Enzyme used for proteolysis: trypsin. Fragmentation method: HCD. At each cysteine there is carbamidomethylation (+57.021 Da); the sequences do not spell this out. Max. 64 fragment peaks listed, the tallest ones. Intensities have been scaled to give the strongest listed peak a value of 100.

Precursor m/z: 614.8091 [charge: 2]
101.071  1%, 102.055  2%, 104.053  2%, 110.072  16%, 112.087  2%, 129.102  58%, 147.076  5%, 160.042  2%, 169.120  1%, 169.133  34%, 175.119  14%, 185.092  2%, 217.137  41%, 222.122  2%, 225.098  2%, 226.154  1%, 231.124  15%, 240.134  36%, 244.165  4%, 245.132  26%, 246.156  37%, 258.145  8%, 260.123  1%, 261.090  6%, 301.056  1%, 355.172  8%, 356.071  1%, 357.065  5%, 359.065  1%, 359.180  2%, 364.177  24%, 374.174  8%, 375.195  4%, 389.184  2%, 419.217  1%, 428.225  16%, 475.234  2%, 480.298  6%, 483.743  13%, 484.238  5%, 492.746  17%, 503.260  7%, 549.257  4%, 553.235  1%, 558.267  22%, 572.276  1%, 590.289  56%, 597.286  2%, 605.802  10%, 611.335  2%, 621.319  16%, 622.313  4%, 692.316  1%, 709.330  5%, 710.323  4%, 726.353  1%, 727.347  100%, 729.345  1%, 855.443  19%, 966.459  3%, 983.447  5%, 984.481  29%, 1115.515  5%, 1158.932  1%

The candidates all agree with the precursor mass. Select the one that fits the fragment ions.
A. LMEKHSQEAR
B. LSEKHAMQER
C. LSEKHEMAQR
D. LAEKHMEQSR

LMEKHSQEAR (A). Tally of matched b and y ions: 16 for A, 3 for B, 3 for C and 4 for D.

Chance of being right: 99%
Annotation:
175.119 → y1
246.156 → y2
375.195 → y3
503.260 → y4
590.289 → y5
727.347 → y6
364.177 → y6++
855.443 → y7
428.225 → y7++
984.481 → y8
492.746 → y8++
1115.515 → y9
558.267 → y9++
245.132 → b2
374.174 → b3
726.353 → b6
572.276 → y5-H2O
710.323 → y6-NH3
419.217 → y7-H2O++
483.743 → y8-H2O++
484.238 → y8-NH3++
549.257 → y9-H2O++
621.319 → b5-H2O
709.330 → b6-NH3
355.172 → b6-NH3++
217.137 → a2
605.802 → parent-H2O++
225.098 → int. HS
240.134 → int. EK-H2O
258.145 → int. EK
261.090 → int. ME
389.184 → int. MEK
101.071 → Q immonium
102.055 → E immonium
104.053 → M immonium
110.072 → H immonium
112.087 → R-NH3 immonium